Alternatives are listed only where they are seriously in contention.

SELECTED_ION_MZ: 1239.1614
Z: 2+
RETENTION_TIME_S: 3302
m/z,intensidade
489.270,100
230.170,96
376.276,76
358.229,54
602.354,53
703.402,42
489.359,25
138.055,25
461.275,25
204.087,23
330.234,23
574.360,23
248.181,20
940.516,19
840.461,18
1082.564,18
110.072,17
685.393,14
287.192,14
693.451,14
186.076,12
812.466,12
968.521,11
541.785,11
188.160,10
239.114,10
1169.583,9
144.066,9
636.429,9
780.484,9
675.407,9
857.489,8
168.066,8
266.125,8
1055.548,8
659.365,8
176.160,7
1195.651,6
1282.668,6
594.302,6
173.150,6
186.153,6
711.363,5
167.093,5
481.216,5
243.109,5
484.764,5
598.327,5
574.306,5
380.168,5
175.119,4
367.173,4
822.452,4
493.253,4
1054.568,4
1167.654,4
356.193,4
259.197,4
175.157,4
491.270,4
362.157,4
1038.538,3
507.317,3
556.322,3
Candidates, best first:
#1 [+229.1629]-GAMITHQNIINDC[+57.0215]SGFIK[+229.1629] (prob. 0.99)
Formula: C102[13C]8H179N27[15N]2O31S2; Mass error: +4.4 ppm; Share of listed intensity explained: 79%; Bond coverage: 17 of 17; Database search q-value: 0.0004; Protein: Long-chain-fatty-acid--CoA ligase 1 (Acsl1, P41216); Organism: Mus musculus; Measured neutral mass: 2476.308 Da; Order taken from the database: none
Interpreted peaks: 376.276 is y_1, 489.359 is y_2, 636.429 is y_3, 693.451 is y_4, 780.484 is y_5, 940.516 is y_6, 1055.548 is y_7, 1169.583 is y_8, 1282.668 is y_9, 287.192 is b_1, 358.229 is b_2, 489.270 is b_3, 602.354 is b_4, 703.402 is b_5, 840.461 is b_6, 968.521 is b_7, 1082.564 is b_8, 1195.651 is b_9, 598.327 is b_9++, 685.393 is b_5-H2O, 822.452 is b_6-H2O, 259.197 is a_1, 330.234 is a_2, 461.275 is a_3, 574.360 is a_4, 675.407 is a_5, 812.466 is a_6, 1054.568 is a_8, 1167.654 is a_9, 239.114 is internal-TH, 243.109 is internal-QN, 266.125 is internal-HQ, 356.193 is internal-QNI, 367.173 is internal-THQ, 380.168 is internal-HQN, 481.216 is internal-THQN, 493.253 is internal-HQNI, 110.072 is imm(H), 230.170 is cleaved tag

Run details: Material from Mus musculus was analysed. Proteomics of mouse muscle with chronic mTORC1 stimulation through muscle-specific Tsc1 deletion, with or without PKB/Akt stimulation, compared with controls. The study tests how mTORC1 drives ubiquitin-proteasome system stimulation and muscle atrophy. The sample: material: skeletal muscle. Protease used: trypsin. The instrument used was Q Exactive HF.